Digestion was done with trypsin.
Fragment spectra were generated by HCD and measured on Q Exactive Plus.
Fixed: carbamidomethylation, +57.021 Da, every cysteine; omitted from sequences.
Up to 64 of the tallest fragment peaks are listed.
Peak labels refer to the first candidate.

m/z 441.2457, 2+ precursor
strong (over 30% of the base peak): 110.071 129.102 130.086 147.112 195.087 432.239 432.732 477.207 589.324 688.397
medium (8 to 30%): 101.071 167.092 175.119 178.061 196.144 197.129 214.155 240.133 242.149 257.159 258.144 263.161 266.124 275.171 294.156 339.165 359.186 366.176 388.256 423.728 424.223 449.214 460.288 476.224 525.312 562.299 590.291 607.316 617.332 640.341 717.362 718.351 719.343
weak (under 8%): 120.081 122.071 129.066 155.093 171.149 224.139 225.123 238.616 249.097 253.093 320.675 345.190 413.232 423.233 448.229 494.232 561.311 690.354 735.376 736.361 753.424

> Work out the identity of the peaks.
{"147.11": "y1 +K", "275.17": "y2 +Q", "388.26": "y3 +L", "525.31": "y4 +H", "263.16": "y4^2", "640.34": "y5 +D", "320.68": "y5^2", "753.42": "y6 +L", "242.15": "b2 +QL", "494.23": "b4 +DH", "607.32": "b5 +L", "735.38": "b6 +Q", "129.10": "y1-H2O", "130.09": "y1-NH3", "257.16": "y2-H2O", "258.14": "y2-NH3", "224.14": "b2-H2O", "225.12": "b2-NH3", "339.17": "b3-H2O", "476.22": "b4-H2O", "477.21": "b4-NH3", "238.62": "b4-H2O^2", "590.29": "b5-NH3", "717.36": "b6-H2O", "718.35": "b6-NH3", "359.19": "b6-H2O^2", "101.07": "a1", "214.16": "a2", "432.24": "p-H2O^2", "432.73": "p-NH3^2", "253.09": "int. DH", "366.18": "int. LDH", "110.07": "immonium H"}

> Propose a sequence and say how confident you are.
* QLDHLQK [0.99]

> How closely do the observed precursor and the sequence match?
Theory gives m/z 441.2456; the error is then +0.2 ppm.

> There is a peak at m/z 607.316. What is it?
The peak at m/z 607.316 belongs to b5, i.e. the first 5 residues (QLDHL), charge 1+.